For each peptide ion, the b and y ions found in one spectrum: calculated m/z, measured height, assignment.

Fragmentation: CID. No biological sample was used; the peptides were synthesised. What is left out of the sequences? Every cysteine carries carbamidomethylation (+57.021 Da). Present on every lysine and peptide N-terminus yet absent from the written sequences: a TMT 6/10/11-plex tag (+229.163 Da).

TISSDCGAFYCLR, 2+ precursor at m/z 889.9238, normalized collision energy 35
288.203;6 "y2"
331.218;13 "b1"
415.205;2 "y6++"
444.302;9 "b2"
448.234;4 "y3"
531.334;9 "b3"
611.297;8 "y4"
618.366;30 "b4"
624.760;6 "y10++"
668.276;4 "y11++"
724.818;8 "y12++"
733.393;100 "b5"
758.365;19 "y5"
829.403;15 "y6"
950.445;9 "b7"
1021.482;36 "b8"
1046.455;100 "y8"
1161.482;15 "y9"
1168.551;25 "b9"
1248.514;11 "y10"
1331.614;13 "b10"
1335.546;34 "y11"
1448.630;23 "y12"
1491.645;6 "b11"
1604.729;8 "b12"

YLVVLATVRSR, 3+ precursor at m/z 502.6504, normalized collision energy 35
175.119;8 "y1"
209.630;1 "y3++"
259.164;4 "y4++"
262.151;10 "y2"
309.688;9 "y5++"
345.206;12 "y6++"
393.234;18 "b1"
401.748;25 "y7++"
418.252;7 "y3"
451.283;12 "y8++"
506.318;19 "b2"
517.320;7 "y4"
557.359;26 "y10++"
605.386;76 "b3"
618.368;39 "y5"
622.900;24 "b9++"
666.416;20 "b10++"
689.405;22 "y6"
704.454;100 "b4"
802.489;9 "y7"
817.539;19 "b5"
888.576;6 "b6"
901.558;2 "y8"
989.623;1 "b7"

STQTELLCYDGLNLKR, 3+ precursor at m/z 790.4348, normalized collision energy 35
317.202;2 "b1"
380.256;2 "y4++"
418.250;2 "b2"
436.798;1 "y5++"
465.308;100 "y6++"
522.822;2 "y7++"
532.377;2 "y2"
546.308;4 "b3"
604.353;5 "y8++"
645.461;2 "y3"
647.356;4 "b4"
684.369;6 "y9++"
740.911;7 "y10++"
759.504;11 "y4"
776.399;20 "b5"
797.453;3 "y11++"
861.974;4 "y12++"
872.588;2 "y5"
889.483;15 "b6"
912.498;9 "y13++"
929.609;12 "y6"
976.527;3 "y14++"
1002.567;13 "b7"
1027.051;12 "y15++"
1044.636;4 "y7"
1098.093;14 "b15++"
1162.598;4 "b8"
1207.700;3 "y8"
1325.661;1 "b9"
1367.730;4 "y9"
1440.688;24 "b10"
1480.814;1 "y10"

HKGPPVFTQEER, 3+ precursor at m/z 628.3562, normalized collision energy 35
304.162;60 "y2"
362.747;31 "b2++"
367.229;18 "b1"
391.258;22 "b3++"
433.204;3 "y3"
439.784;8 "b4++"
488.311;6 "b5++"
537.845;43 "b6++"
551.780;21 "y9++"
561.263;6 "y4"
580.291;6 "y10++"
611.379;26 "b7++"
661.903;1 "b8++"
662.310;21 "y5"
724.487;7 "b2"
725.932;43 "b9++"
758.920;44 "y11++"
781.508;22 "b3"
790.453;100 "b10++"
809.379;18 "y6"
854.975;54 "b11++"
878.561;3 "b4"
908.447;4 "y7"
1005.500;15 "y8"
1074.682;3 "b6"
1102.553;12 "y9"
1159.574;21 "y10"
1221.751;1 "b7"

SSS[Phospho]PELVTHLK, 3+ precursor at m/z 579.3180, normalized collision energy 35
245.184;1 "y2++"
313.713;46 "y3++"
317.202;5 "b1"
364.237;43 "y4++"
376.276;100 "y1"
404.234;3 "b2"
413.771;40 "y5++"
470.313;66 "y6++"
489.360;100 "y2"
534.834;12 "y7++"
571.233;27 "b3"
583.361;4 "y8++"
624.297;37 "b9++"
626.419;66 "y3"
666.860;7 "y9++"
668.285;3 "b4"
680.839;20 "b10++"
710.376;3 "y10++"
727.466;62 "y4"
797.328;40 "b5"
826.535;11 "y5"
910.412;30 "b6"
939.619;3 "y6"
1009.480;21 "b7"

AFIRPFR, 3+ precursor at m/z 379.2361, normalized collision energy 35
175.119;17 "y1"
210.124;11 "y3++"
288.174;2 "y4++"
301.207;10 "b1"
322.187;6 "y2"
344.716;3 "y5++"
359.234;100 "b4++"
407.760;6 "b5++"
418.250;8 "y6++"
419.240;83 "y3"
448.276;53 "b2"
481.295;37 "b6++"
561.360;21 "b3"

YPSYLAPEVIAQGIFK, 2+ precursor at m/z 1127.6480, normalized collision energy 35
376.276;7 "y1"
393.234;20 "b1"
490.286;1 "b2"
523.344;16 "y2"
577.318;6 "b3"
636.428;4 "y3"
665.900;1 "y10++"
693.450;19 "y4"
740.382;24 "b4"
757.961;1 "y12++"
821.508;10 "y5"
853.466;46 "b5"
892.545;28 "y6"
924.503;66 "b6"
931.535;5 "y15++"
1005.629;17 "y7"
1104.698;11 "y8"
1150.598;8 "b8"
1233.740;3 "y9"
1249.667;13 "b9"
1330.793;100 "y10"
1362.751;13 "b10"
1401.830;36 "y11"
1433.788;7 "b11"
1514.914;13 "y12"
1561.846;6 "b12"
1618.868;3 "b13"
1677.978;3 "y13"
1731.952;5 "b14"
1765.010;2 "y14"
1862.062;30 "y15"
1879.020;4 "b15"

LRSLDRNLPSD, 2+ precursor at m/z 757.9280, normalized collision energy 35
318.130;6 "y3"
407.753;3 "b5++"
465.238;3 "y8++"
485.803;6 "b6++"
499.355;6 "b2"
542.825;14 "b7++"
586.387;9 "b3"
599.367;14 "b8++"
691.409;54 "b10++"
699.471;6 "b4"
701.358;100 "y6"
814.498;57 "b5"
816.385;9 "y7"
1016.501;9 "y9"

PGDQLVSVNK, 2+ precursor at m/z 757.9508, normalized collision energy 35
376.276;14 "y1"
384.244;4 "b2"
490.319;16 "y2"
499.271;100 "b3"
589.387;9 "y3"
627.330;13 "b4"
676.419;38 "y4"
740.414;27 "b5"
775.488;18 "y5"
839.482;22 "b6"
888.572;12 "y6"
926.514;8 "b7"
1016.630;68 "y7"
1025.583;7 "b8"
1131.657;3 "y8"
1139.626;6 "b9"
1188.679;2 "y9"